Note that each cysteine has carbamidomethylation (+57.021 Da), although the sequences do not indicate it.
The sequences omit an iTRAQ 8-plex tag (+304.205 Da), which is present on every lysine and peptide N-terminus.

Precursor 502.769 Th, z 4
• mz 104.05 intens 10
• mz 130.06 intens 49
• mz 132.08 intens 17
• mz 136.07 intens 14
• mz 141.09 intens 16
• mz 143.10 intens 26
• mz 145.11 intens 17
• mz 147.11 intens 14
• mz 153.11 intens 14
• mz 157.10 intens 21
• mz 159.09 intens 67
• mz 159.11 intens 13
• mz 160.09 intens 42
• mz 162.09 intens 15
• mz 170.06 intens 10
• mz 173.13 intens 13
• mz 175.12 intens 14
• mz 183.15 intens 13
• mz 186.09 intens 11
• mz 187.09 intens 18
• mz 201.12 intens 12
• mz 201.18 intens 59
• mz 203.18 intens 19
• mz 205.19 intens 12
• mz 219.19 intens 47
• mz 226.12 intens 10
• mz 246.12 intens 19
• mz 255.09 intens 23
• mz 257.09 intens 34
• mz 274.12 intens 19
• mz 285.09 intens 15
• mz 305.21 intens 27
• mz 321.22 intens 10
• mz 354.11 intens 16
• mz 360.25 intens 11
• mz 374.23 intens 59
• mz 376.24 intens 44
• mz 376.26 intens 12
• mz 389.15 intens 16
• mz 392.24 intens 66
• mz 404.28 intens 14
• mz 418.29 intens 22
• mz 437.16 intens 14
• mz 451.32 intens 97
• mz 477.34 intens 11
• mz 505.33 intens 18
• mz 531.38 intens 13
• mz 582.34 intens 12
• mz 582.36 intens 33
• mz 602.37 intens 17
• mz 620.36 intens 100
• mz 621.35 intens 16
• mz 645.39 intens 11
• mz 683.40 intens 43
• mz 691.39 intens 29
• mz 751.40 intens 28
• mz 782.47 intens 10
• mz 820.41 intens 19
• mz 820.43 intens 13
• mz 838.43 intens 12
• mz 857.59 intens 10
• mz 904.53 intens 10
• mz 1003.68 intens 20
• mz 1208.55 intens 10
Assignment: SIDMSWDSVTMK
How sure: 90%
Other candidates: none close
Chemical formula: C73[13C]14H142N20[15N]2O27S2
Cleavages seen: 9 of 11
From protein: Poly(U)-binding-splicing factor PUF60 (Puf60, Q3UEB3)
Position in protein: 162-173
Species: Mus musculus
Neutral mass: 2007.047 Da
Order taken from the database: W6-S8
Fragment matches:
y1 451.32
y2 582.36
y3 683.40
y4 782.47
b1 392.24
b2 505.33
b3 620.36
b4 751.40
b5 838.43
b5-H2O 820.41
b8-H2O 1208.55
a2 477.34
int(SWD) 389.15
imm(M) 104.05
imm(W) 159.09
tag ion 305.21

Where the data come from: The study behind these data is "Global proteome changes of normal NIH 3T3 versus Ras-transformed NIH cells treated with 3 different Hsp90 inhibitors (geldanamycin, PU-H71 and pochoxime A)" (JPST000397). The sample originates from Mus musculus. Sample conditions: material: cultured fibroblast cells; time: 24 h treatment; medium: DMEM with 10% fetal bovine serum; mixed in run: normal NIH-3T3 and Ras-transformed NIH-3T3 cells treated with vehicle (DMSO), geldanamycin, PU-H71 or pochoxime A. Peptides were produced with trypsin as the protease. MS used: TripleTOF 5600.